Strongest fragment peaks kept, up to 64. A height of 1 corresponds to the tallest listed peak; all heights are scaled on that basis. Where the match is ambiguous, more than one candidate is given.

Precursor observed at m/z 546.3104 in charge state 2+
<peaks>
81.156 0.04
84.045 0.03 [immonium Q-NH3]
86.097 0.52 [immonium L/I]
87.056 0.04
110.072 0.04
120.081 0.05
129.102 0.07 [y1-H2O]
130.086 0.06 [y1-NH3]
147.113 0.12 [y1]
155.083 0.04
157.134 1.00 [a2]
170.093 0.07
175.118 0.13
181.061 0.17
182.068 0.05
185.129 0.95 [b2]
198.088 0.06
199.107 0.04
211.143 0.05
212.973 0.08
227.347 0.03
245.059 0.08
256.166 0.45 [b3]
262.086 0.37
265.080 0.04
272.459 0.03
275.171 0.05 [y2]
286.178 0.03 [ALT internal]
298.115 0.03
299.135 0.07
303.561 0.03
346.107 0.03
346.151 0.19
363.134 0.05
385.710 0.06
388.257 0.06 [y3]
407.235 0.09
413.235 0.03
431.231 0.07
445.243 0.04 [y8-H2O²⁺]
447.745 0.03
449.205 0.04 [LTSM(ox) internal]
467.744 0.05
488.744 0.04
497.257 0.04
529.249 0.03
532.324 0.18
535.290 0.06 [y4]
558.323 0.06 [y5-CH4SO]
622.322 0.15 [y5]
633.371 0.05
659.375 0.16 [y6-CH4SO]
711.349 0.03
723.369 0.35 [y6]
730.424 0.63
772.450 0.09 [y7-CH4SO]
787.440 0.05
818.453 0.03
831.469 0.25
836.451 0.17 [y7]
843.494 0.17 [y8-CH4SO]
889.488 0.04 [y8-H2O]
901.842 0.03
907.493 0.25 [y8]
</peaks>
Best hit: ALALTSM(ox)LQK
Certainty: almost certain
Next best: none
Elemental formula: C47H86N12O15S; Monoisotopic mass: 1090.6056 Da; Matched intensity: 58%; Taxon: Bos taurus; Stretches of unproven order: A1-L2

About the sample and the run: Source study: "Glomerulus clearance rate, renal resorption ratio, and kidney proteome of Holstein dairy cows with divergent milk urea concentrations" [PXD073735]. Material from Bos taurus was analysed. Sample conditions: strain: German Holstein; material: kidney cortex and medulla; medium: total mixed ration, 15% crude protein. The digestion used trypsin. MS/MS acquired on Q Exactive HF.